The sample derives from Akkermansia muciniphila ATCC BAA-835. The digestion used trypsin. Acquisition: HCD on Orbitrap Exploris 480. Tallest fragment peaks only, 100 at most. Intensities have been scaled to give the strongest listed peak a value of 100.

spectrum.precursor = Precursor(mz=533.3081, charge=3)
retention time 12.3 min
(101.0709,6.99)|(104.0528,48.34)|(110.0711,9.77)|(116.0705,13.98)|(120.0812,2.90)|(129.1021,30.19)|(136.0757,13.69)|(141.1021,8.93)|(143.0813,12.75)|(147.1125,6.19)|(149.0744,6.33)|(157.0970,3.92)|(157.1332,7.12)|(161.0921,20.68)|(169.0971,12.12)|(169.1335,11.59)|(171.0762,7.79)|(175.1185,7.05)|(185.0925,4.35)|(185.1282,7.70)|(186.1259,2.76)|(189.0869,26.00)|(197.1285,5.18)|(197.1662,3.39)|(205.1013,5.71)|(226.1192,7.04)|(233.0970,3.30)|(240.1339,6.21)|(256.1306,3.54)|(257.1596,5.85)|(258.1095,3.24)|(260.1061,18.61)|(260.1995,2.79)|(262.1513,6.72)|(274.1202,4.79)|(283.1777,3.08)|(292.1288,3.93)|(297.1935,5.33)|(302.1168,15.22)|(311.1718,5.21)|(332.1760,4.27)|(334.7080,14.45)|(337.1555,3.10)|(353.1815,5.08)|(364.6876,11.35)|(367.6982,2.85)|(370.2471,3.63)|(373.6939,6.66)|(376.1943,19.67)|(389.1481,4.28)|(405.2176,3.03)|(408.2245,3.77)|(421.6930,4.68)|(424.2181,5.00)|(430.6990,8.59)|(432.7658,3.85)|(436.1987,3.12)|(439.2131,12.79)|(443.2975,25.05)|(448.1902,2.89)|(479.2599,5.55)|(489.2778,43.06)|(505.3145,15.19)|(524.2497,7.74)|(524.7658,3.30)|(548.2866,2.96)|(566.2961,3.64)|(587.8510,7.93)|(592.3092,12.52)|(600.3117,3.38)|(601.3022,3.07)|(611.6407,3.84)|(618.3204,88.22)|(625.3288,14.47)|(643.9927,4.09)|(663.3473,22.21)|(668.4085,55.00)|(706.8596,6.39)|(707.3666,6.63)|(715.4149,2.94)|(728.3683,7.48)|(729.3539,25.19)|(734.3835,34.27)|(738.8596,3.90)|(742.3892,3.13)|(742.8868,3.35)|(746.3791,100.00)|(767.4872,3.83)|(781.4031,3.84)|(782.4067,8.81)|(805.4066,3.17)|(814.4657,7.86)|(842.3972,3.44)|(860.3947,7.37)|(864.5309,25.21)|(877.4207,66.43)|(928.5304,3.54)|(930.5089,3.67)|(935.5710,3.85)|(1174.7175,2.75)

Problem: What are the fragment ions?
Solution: y1 = 147.11; y4 = 443.30; y6 = 668.41; y6^2 = 334.71; y7 = 767.49; y8 = 864.53; y8^2 = 432.77; y9 = 935.57; y12^2 = 587.85; y15^2 = 715.41; b2 = 169.10; b3 = 256.13; b4 = 353.18; b5 = 424.22; b7 = 592.31; b8 = 663.35; b9 = 734.38; b11 = 930.51; y1-H2O = 129.10; a2 = 141.10; int APA = 240.13; int PAK = 297.19; int APAA = 311.17; int PAPAA = 408.22; int PAPAAA = 479.26; imm(Q) = 101.07

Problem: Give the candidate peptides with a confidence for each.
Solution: APSPAPAAAPVPQPAKK [confident]
Likely co-fragmented peptide: STMQELNSR (2+), giving y1 = 175.12; b2 = 189.09; y2 = 262.15; y3 = 376.19; y4 = 489.28; y5 = 618.32; y6 = 746.38; y7 = 877.42